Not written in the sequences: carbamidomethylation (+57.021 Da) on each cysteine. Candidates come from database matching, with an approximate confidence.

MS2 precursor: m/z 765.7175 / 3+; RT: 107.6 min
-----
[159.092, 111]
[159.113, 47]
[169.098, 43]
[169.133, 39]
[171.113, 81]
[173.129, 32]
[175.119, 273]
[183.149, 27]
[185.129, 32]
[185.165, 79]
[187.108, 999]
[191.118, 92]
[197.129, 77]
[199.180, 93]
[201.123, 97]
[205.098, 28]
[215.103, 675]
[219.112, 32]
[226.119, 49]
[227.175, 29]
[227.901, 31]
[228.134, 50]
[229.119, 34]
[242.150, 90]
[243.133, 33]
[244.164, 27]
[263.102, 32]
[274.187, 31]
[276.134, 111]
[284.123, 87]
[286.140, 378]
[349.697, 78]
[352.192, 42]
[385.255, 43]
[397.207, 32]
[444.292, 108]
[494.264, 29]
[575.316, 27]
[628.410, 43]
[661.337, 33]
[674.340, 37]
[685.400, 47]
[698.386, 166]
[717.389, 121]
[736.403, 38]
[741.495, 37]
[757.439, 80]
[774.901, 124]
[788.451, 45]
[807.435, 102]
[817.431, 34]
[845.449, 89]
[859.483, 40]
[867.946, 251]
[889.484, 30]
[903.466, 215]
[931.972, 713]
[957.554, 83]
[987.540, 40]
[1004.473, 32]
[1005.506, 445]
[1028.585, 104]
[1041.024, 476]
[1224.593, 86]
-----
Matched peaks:
ion	m/z
imm. W	159.092
internal VA	171.113
y1	175.119
a2	187.108
internal AF-CO	191.118
internal II-CO	199.180
internal DI-CO	201.123
internal FG	205.098
b2	215.103
internal AF	219.112
internal II	227.175
internal DI	229.119
y2	274.187
internal AFG	276.134
b3	286.140
y4	444.292
y12++	717.389
y6	736.403
y13++	774.901
y7	807.435
y14++	867.946
y15++	903.466
y16++	931.972
y17++	1005.506
y18++	1041.024
ID: DVAFGAWDIIREDAYEVAVR
Match confidence: near certain
Formula: C104H155N27O32 | Monoisotopic mass: 2294.1331 Da | Error: -1.1 ppm | Intensity explained: 73% | Cleavages seen: 12 of 19 | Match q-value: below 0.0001 | Protein: Myo-inositol-1-phosphate synthase (MXAN_0452, Q1DF51) | Location: 76-95 | Taxon: Myxococcus xanthus | Stretches of unproven order: D1-V2, I9-D13, Y15-E16, V17-A18

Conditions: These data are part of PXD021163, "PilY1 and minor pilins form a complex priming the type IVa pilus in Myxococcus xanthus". The biological source of the sample is Myxococcus xanthus DK 1622. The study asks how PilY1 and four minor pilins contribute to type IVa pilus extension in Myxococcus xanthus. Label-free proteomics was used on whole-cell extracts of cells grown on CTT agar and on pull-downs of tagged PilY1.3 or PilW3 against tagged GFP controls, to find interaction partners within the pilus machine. The sample: strain: DK1622 derivative. The peptides result from digestion with trypsin. The spectra were recorded on Q Exactive.